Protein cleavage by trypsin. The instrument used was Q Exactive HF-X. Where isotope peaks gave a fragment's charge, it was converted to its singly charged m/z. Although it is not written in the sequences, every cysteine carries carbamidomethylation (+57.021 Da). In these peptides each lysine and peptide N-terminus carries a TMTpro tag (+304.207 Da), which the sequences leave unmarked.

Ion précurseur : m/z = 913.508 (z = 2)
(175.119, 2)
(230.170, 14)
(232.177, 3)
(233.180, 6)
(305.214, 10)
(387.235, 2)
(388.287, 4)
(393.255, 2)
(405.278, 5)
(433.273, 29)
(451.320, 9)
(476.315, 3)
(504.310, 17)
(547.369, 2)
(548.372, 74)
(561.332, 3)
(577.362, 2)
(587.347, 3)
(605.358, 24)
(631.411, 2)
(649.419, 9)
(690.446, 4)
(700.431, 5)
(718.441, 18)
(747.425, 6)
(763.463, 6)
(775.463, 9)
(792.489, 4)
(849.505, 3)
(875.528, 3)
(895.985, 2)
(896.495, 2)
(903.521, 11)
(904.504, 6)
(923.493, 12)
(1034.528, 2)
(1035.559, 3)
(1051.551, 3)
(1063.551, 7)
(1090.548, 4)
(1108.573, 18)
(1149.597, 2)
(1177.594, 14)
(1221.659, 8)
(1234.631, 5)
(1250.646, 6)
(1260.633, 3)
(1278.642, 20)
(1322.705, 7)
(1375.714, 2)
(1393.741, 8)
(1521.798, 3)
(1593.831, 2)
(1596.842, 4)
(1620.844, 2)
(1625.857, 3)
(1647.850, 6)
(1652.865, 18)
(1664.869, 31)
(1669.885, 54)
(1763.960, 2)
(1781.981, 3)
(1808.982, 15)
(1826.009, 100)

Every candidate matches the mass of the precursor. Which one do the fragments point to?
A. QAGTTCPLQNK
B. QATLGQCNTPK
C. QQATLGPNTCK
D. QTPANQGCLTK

Answer: B
Series b and y, matched ions: 7 for A, 19 for B, 7 for C and 4 for D.

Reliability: 99%
Fragment matches: 305.214: intact tag; 405.278: a(1); 433.273: b(1); 451.320: y(1); 476.315: a(2); 504.310: b(2); 548.372: y(2); 577.362: a(3); 587.347: b(3)-H2O; 605.358: b(3); 631.411: y(3)-H2O; 649.419: y(3); 690.446: a(4); 700.431: b(4)-H2O; 718.441: b(4); 763.463: y(4); 775.463: b(5); 875.528: a(6); 903.521: b(6); 904.504: parent-H2O++; 923.493: y(5); 1034.528: y(6)-NH3; 1035.559: a(7); 1051.551: y(6); 1063.551: b(7); 1108.573: y(7); 1149.597: a(8); 1177.594: b(8); 1221.659: y(8); 1250.646: a(9); 1260.633: b(9)-H2O; 1278.642: b(9); 1322.705: y(9); 1393.741: y(10); 1826.009: parent